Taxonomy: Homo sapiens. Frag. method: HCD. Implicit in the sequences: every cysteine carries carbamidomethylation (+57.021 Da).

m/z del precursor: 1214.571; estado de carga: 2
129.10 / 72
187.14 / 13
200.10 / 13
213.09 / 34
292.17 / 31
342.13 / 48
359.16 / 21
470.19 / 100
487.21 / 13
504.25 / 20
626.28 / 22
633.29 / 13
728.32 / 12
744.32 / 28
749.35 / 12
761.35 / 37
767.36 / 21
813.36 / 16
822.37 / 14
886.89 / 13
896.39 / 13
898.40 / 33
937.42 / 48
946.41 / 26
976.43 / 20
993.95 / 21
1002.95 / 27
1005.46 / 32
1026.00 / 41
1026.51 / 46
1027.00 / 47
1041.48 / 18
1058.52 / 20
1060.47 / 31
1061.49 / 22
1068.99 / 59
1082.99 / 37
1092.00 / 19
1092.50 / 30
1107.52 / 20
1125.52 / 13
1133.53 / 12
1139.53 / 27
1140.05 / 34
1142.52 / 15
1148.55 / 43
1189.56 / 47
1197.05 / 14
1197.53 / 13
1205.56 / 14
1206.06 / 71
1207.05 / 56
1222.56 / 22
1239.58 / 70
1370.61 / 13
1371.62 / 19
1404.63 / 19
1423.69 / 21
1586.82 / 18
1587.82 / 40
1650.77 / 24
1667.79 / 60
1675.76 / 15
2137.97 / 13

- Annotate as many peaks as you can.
  y9 at 1005.46; y10 at 1142.52; y11 at 1239.58; y12 at 1370.61; y15 at 1667.79; y19^2+ at 1068.99; b2 at 292.17; b4 at 504.25; b5 at 633.29; b6 at 761.35; b9 at 1058.52; b10 at 1189.56; b14 at 1675.76; b18^2+ at 1041.48; b19^2+ at 1092.00; b20^2+ at 1148.55; y11-NH3 at 1222.56; y15-NH3 at 1650.77; y19-NH3^2+ at 1060.47; b6-NH3 at 744.32; b19-H2O^2+ at 1082.99; b20-H2O^2+ at 1139.53; precursor-H2O^2+ at 1205.56; precursor-NH3^2+ at 1206.06; internal-PD at 213.09; internal-PDE at 342.13; internal-PDEQ at 470.19; internal-PHHD at 487.21; b19^2+ isotope at 1092.50; y12 isotope at 1371.62

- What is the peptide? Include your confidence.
  YKPDEQPSLMPHHDASTFTIN (secure)